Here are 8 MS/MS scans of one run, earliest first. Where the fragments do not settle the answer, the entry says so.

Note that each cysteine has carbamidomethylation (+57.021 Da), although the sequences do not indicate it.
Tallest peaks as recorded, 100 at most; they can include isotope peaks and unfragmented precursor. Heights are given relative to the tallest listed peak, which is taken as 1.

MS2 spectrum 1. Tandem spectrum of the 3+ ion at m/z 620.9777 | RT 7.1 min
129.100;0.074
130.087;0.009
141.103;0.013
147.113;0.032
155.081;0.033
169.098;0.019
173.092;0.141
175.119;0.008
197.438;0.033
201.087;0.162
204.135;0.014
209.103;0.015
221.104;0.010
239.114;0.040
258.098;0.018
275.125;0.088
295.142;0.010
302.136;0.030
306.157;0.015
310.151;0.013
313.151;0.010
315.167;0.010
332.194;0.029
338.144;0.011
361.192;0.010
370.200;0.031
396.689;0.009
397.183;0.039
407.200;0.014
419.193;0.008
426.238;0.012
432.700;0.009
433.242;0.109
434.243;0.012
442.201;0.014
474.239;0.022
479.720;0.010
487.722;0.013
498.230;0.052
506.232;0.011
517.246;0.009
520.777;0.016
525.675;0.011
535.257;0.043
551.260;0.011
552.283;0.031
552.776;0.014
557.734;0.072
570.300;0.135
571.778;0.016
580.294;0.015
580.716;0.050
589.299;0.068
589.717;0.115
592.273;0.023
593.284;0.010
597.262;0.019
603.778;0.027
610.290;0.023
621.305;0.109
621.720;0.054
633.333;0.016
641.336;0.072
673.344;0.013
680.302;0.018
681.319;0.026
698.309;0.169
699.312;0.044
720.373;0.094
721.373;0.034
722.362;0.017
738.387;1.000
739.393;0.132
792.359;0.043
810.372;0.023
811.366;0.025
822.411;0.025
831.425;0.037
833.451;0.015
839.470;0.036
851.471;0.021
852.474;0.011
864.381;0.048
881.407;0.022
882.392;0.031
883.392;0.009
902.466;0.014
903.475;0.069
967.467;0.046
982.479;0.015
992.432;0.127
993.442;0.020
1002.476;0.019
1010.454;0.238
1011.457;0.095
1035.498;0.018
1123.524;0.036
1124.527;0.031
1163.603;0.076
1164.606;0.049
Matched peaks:
- 738.39: y_7
- 1010.45: b_10
- 698.31: b_7
- 201.09: b_2
- 173.09: a_2
- 570.30: y_5
- 739.39: y_7 M+1
- 992.43: b_10-H2O
- 433.24: y_4
- 1011.46: b_10 M+1
- 720.37: y_7-H2O
- 1163.60: y_11
- 641.34: y_6
- 1164.61: y_11 M+1
- 864.38: b_9-H2O
- 699.31: b_7 M+1
- 239.11: internal-HT
- 397.18: internal-TSAH
- 1123.52: b_11
- 721.37: y_7-H2O M+1
- 147.11: y_1
- 1124.53: b_11 M+1
- 552.28: y_5-H2O
- 882.39: b_9
- 302.14: b_3
- 332.19: y_3
- 822.41: y_16-NH3²⁺
- 851.47: y_8
- 993.44: b_10-H2O M+1
- 597.26: b_6
- 169.10: internal-PA
- 680.30: b_7-H2O
- 209.10: internal-AH
- 306.16: internal-PAH
- 833.45: y_8-H2O
- 204.14: y_2
- 407.20: internal-AHTP
- 310.15: internal-AHT
- 141.10: internal-PA-CO
- 426.24: y_8²⁺
- 434.24: y_4 M+1
- 852.47: y_8 M+1
- 295.14: internal-PSQ-H2O
- 313.15: internal-PSQ
- 221.10: internal-HT-H2O
- 315.17: y_3-NH3
- 883.39: b_9 M+1
- 432.70: b_9-H2O²⁺
- 130.09: y_1-NH3
Call: AETSAHTPSQIPAHTQGK 0.99
Error: -0.7 ppm; Organism: Sordaria macrospora; Residues the ladder does not order: A1-E2, S4-H6, P8-S9

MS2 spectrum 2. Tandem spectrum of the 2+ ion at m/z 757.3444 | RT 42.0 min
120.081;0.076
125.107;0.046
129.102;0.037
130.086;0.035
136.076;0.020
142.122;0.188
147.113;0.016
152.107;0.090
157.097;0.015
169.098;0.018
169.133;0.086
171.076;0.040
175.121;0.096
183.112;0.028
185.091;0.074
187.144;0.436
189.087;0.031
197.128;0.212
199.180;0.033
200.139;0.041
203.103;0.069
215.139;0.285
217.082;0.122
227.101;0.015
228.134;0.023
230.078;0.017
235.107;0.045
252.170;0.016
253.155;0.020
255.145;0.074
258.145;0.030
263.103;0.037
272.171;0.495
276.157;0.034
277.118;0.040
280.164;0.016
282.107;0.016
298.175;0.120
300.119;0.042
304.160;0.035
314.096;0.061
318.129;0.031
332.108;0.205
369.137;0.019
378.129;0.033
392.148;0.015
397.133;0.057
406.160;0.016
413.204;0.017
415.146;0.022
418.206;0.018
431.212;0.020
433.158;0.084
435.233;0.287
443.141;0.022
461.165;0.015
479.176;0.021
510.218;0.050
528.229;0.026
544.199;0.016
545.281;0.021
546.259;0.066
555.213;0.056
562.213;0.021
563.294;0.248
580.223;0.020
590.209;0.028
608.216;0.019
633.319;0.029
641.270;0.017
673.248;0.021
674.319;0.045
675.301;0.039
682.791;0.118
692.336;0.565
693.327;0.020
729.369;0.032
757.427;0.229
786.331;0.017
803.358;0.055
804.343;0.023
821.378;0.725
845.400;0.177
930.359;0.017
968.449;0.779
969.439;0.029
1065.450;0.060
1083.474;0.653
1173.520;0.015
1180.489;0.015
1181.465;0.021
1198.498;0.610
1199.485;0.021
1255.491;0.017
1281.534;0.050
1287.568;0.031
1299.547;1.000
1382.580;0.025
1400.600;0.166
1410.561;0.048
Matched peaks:
- 1299.55: y_10
- 968.45: y_7
- 821.38: y_6
- 1083.47: y_8
- 1198.50: y_9
- 692.34: y_5
- 272.17: y_2
- 187.14: a_2
- 435.23: y_3
- 215.14: b_2
- 563.29: y_4
- 197.13: b_2-H2O
- 332.11: internal-TDD
- 1400.60: y_11
- 217.08: internal-TD
- 298.18: b_3-H2O
- 175.12: y_1
- 433.16: internal-TTDD
- 120.08: imm F
- 185.09: internal-TT-H2O
- 255.15: y_2-NH3
- 203.10: internal-TT
- 314.10: internal-TDD-H2O
- 1281.53: y_10-H2O
- 674.32: y_5-H2O
- 235.11: internal-DF-CO
- 300.12: internal-TTD-H2O
- 277.12: internal-FE
- 675.30: b_6-H2O
- 263.10: internal-DF
- 378.13: internal-DDF
- 189.09: internal-TD-CO
- 318.13: internal-TTD
- 528.23: b_5-H2O
- 1382.58: y_11-H2O
- 804.34: b_7-H2O
- 479.18: internal-TDDF
- 545.28: y_4-H2O
- 1181.47: y_9-NH3
- 136.08: imm Y
- 431.21: b_4
- 418.21: y_3-NH3
- 641.27: y_10-H2O²⁺
- 413.20: b_4-H2O
- 406.16: internal-FEE
- 392.15: internal-DFE
- 1180.49: y_9-H2O
Call: LTTDDFEEQYPR 0.99
Error: +0.7 ppm; Organism: Sordaria macrospora; Residues the ladder does not order: none

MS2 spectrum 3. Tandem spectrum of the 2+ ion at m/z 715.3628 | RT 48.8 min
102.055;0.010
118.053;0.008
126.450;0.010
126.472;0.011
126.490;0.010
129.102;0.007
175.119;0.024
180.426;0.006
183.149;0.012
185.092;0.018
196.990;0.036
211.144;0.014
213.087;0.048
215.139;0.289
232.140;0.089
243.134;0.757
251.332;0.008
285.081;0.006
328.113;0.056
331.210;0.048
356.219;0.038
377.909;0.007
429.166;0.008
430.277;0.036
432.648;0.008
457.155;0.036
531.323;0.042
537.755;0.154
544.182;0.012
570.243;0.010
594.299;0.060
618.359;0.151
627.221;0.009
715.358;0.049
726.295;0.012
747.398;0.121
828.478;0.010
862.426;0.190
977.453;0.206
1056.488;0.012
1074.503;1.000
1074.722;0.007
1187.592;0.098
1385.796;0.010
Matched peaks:
- 1074.50: y_10
- 243.13: b_2
- 215.14: a_2
- 977.45: y_9
- 862.43: y_8
- 537.76: y_10²⁺
- 618.36: y_6
- 747.40: y_7
- 1187.59: y_11
- 232.14: y_2
- 594.30: y_11²⁺
- 328.11: internal-PDD
- 715.36: p²⁺
- 213.09: internal-PD
- 331.21: y_3
- 531.32: y_5
- 356.22: b_3
- 430.28: y_4
- 457.16: internal-PDDE
- 175.12: y_1
- 185.09: internal-PD-CO
- 211.14: internal-LP
- 183.15: internal-LP-CO
- 1056.49: y_10-H2O
- 102.06: imm E
Call: LELPDDESTVVGR 0.99
Error: +1.0 ppm; Organism: Sordaria macrospora; Residues the ladder does not order: L1-E2

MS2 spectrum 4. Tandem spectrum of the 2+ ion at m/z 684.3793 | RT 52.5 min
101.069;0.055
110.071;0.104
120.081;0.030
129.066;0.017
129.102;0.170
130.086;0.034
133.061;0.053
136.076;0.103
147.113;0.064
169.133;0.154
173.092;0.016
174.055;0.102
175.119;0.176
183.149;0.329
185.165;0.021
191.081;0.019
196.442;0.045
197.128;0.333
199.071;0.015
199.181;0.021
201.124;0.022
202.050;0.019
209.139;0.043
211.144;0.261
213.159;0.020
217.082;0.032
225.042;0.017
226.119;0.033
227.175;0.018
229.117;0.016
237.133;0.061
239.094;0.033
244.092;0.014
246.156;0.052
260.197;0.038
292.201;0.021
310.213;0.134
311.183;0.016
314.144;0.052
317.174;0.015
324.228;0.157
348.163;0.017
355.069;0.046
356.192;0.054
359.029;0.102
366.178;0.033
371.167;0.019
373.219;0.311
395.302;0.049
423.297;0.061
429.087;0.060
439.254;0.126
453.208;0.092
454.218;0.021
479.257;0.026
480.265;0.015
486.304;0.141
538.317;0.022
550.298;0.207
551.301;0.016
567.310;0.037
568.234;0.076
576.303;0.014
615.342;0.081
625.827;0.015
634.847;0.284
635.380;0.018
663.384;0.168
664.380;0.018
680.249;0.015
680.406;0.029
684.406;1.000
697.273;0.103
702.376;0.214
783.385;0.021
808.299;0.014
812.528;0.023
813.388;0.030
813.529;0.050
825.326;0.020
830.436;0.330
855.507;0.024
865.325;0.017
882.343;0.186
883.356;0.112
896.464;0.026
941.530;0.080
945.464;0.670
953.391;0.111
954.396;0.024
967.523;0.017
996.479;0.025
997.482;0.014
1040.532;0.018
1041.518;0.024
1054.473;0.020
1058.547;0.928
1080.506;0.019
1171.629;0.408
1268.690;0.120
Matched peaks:
- 1058.55: y_9
- 945.46: y_8
- 1171.63: y_10
- 197.13: b_2
- 830.44: y_7
- 183.15: internal-PI-CO
- 373.22: y_3
- 634.85: y_11²⁺
- 211.14: internal-PI
- 702.38: y_6
- 175.12: y_1
- 324.23: internal-PIL
- 169.13: a_2
- 486.30: y_4
- 310.21: b_3
- 439.25: internal-PILD
- 1268.69: y_11
- 615.34: y_5
- 423.30: b_4
- 356.19: y_3-NH3
- 395.30: a_4
- 567.31: internal-PILDQ
- 217.08: internal-SE
- 1041.52: y_9-NH3
- 201.12: internal-LD-CO
- 292.20: b_3-H2O
- 199.18: internal-IL-CO
- 227.18: internal-IL
- 1040.53: y_9-H2O
- 229.12: internal-LD
- 199.07: internal-SE-H2O
- 244.09: internal-DQ
Call: VPILDQSEIPTR 0.99
Error: -1.2 ppm; Organism: Sordaria macrospora; Residues the ladder does not order: P10-T11

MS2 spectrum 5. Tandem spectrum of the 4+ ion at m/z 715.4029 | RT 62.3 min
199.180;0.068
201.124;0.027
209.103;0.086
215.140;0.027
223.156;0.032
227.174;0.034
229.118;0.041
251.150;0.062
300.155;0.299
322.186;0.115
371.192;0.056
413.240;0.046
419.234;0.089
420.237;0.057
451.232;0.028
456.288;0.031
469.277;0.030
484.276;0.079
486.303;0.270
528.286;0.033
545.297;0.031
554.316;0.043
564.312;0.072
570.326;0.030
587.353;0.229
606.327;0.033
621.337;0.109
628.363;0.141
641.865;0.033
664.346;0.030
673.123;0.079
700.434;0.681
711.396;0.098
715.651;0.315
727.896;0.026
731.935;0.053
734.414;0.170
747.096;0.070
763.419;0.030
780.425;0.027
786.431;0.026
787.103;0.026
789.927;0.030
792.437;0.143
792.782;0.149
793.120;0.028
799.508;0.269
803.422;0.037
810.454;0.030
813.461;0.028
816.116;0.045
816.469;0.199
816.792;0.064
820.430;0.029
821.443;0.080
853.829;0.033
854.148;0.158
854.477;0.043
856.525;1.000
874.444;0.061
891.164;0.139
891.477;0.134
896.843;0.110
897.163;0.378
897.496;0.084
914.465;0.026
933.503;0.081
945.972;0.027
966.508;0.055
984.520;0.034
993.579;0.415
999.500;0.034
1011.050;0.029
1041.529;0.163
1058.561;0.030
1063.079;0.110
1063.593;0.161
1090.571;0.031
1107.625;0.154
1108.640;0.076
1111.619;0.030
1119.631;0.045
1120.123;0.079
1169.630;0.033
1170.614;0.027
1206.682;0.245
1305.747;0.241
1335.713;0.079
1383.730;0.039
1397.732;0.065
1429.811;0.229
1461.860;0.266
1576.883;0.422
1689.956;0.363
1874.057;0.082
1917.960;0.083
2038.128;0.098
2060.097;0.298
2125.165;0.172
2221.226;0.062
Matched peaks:
- 856.53: y_8
- 700.43: y_6
- 1576.88: y_15
- 993.58: y_9
- 1689.96: y_16
- 300.16: b_3
- 2060.10: b_20
- 486.30: y_4
- 799.51: y_7
- 1461.86: y_14
- 1206.68: y_11
- 1305.75: y_12
- 587.35: y_5
- 2125.17: y_20
- 734.41: b_7
- 1041.53: b_10
- 1107.63: y_10
- 792.44: y_22³⁺
- 322.19: internal-LAH
- 1063.08: y_20²⁺
- 896.84: y_25³⁺
- 621.34: b_6
- 2038.13: y_19
- 209.10: internal-AH
- 933.50: b_18²⁺
- 821.44: b_8
- 484.28: b_5
- 1335.71: y_25-H2O²⁺
- 1397.73: b_13
- 2221.23: y_21-NH3
- 251.15: internal-HL
- 371.19: internal-DGVV
- 966.51: b_9-H2O
- 413.24: b_4
- 1119.63: y_21²⁺
- 816.12: y_23³⁺
- 554.32: y_10²⁺
- 229.12: internal-VE
- 984.52: b_9
- 1169.63: b_11
- 853.83: y_24³⁺
- 641.87: b_12²⁺
- 223.16: internal-HL-CO
- 469.28: y_4-NH3
- 570.33: y_5-NH3
- 1011.05: y_19-NH3²⁺
- 451.23: internal-ELAH
- 201.12: internal-LS
- 215.14: internal-LT
- 780.43: y_15-NH3²⁺
- 727.90: b_14²⁺
Call: AVELAHLSYGKLDGVVVNHGVLTPITR 0.99
Error: +0.4 ppm; Organism: Sordaria macrospora; Residues the ladder does not order: A1-V2, P24-R27

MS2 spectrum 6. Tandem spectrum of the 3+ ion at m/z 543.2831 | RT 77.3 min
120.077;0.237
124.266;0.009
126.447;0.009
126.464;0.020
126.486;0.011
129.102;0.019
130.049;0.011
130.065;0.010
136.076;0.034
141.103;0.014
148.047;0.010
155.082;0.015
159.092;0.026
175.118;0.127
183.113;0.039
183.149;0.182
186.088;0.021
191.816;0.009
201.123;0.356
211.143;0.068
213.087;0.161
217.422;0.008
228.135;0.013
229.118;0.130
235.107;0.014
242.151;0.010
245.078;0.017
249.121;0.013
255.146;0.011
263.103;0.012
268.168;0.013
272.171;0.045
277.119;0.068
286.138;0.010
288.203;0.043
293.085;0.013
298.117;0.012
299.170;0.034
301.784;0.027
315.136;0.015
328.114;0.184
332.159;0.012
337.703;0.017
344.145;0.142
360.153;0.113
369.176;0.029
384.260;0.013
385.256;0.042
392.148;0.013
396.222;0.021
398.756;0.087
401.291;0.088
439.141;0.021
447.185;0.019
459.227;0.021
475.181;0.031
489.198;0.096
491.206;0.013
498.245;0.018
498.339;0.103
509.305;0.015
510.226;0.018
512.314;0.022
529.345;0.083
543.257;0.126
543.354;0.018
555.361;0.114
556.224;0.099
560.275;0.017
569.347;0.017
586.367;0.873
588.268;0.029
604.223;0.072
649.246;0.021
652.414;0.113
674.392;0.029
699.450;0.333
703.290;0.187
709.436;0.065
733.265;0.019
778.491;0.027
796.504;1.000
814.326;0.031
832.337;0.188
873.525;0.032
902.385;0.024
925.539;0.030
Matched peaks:
- 796.50: y_7
- 586.37: y_5
- 201.12: a_2
- 699.45: y_6
- 832.34: b_7
- 703.29: b_6
- 328.11: internal-DPD
- 183.15: internal-PL-CO
- 213.09: internal-DP
- 344.15: b_3
- 229.12: b_2
- 175.12: y_1
- 360.15: internal-PDF
- 556.22: b_5
- 489.20: internal-PDFE
- 401.29: y_3
- 398.76: y_7²⁺
- 529.35: y_4
- 277.12: internal-FE
- 211.14: internal-PL
- 288.20: y_2
- 299.17: internal-LGQ
- 814.33: b_7-H2O
- 475.18: internal-DPDF
- 925.54: y_8
- 512.31: y_4-NH3
- 186.09: internal-GQ
- 396.22: internal-PLGQ
- 245.08: internal-ED
- 509.31: internal-PLGQL
- 235.11: internal-DF-CO
- 392.15: internal-DFE
- 268.17: internal-PLG
- 249.12: internal-FE-CO
- 384.26: y_3-NH3
- 263.10: internal-DF
- 242.15: internal-QL
Call: VEDPDFEPLGQLIR 0.99
Error: +1.3 ppm; Organism: Sordaria macrospora; Residues the ladder does not order: V1-E2, P4-D5

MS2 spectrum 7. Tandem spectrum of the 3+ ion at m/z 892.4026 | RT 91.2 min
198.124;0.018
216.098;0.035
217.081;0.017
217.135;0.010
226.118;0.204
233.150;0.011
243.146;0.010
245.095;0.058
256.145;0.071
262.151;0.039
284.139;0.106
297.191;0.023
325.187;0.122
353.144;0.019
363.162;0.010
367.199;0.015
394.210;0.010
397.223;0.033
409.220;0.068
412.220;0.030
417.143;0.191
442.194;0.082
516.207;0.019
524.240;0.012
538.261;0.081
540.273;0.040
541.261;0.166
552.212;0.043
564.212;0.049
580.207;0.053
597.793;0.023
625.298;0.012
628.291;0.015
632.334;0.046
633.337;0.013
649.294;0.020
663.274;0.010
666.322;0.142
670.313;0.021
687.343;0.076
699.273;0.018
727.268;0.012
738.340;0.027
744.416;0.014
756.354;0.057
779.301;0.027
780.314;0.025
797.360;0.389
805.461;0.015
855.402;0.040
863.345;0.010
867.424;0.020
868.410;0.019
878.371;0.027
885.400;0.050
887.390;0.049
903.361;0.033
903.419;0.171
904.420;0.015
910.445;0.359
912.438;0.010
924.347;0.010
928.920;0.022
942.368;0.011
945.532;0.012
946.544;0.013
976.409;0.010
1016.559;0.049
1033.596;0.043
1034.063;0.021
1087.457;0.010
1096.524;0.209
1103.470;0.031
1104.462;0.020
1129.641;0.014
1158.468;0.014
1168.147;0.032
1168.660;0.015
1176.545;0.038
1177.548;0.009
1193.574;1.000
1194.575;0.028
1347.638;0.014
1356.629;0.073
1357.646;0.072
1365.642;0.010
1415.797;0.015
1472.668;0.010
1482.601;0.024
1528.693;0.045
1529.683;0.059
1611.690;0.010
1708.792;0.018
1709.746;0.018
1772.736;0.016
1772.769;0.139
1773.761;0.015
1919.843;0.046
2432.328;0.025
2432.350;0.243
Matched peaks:
- 1193.57: y_9
- 797.36: y_6
- 910.45: y_7
- 1096.52: y_8
- 226.12: internal-PQ
- 417.14: internal-PM[Oxidation]GD
- 903.42: b_8
- 541.26: b_5
- 666.32: y_5
- 1772.77: y_14
- 325.19: internal-PQV
- 284.14: internal-PW
- 442.19: b_4
- 538.26: y_4
- 687.34: internal-PQVSQF
- 1356.63: y_10
- 256.15: internal-PW-CO
- 409.22: y_3
- 1529.68: y_12 M+1
- 245.10: internal-PM[Oxidation]
- 756.35: b_7
- 580.21: internal-PM[Oxidation]GDY
- 885.40: b_8-H2O
- 1919.84: y_15
- 1528.69: y_12
- 540.27: internal-PQVSQ
- 262.15: y_2
- 1176.55: y_9-NH3
- 216.10: internal-SQ
- 397.22: internal-PWL
- 412.22: internal-PQVS
- 1194.58: y_9 M+1
- 738.34: b_7-H2O
- 878.37: y_14-NH3²⁺
- 1482.60: b_13
- 670.31: y_10-NH3²⁺
- 649.29: y_5-NH3
- 198.12: internal-PQ-CO
- 217.08: b_2
- 904.42: b_8 M+1
- 628.29: b_6
- 1773.76: y_14 M+1
- 524.24: b_5-NH3
- 1177.55: y_9-NH3 M+1
Call: TDPQVSQFPM[Oxidation]GDYPWLMQEFSR 0.99
Error: +1.0 ppm; Organism: Sordaria macrospora; Residues the ladder does not order: T1-D2, P3-Q4, P9-M10, G11-D12, S21-R22

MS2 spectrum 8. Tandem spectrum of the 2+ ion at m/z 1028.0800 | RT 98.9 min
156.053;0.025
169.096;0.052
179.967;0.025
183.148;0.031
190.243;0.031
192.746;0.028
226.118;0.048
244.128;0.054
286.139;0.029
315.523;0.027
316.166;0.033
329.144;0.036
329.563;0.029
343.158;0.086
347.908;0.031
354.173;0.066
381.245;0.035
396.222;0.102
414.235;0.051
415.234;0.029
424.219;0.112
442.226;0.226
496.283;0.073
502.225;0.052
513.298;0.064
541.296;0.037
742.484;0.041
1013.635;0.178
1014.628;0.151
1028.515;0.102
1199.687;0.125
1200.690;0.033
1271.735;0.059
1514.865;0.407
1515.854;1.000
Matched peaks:
- 1514.87: y_16
- 442.23: b_5
- 1013.64: y_11
- 1199.69: y_13
- 424.22: b_5-H2O
- 343.16: internal-GGLD
- 502.23: internal-PFAAD
- 414.24: a_5
- 742.48: y_8
- 541.30: b_6
- 1200.69: y_13 M+1
- 316.17: internal-PFA
- 286.14: internal-GLD
- 415.23: internal-VPFA
Call: VGGLDVPFAADGLTGGVLLGVK 0.60

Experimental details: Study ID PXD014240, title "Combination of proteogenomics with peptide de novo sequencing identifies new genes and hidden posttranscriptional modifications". Sample species: Sordaria macrospora. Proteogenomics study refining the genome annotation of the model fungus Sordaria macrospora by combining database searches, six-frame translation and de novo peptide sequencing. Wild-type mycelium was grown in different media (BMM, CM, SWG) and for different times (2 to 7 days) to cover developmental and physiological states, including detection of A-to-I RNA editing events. Sample details: strain: R19027 (wild type); genotype: wild type; genome: PRJNA391581; material: mycelium; time: 7 days; medium: BMM liquid medium; method: trypsin digestion, pH 8. Digestion enzyme: trypsin.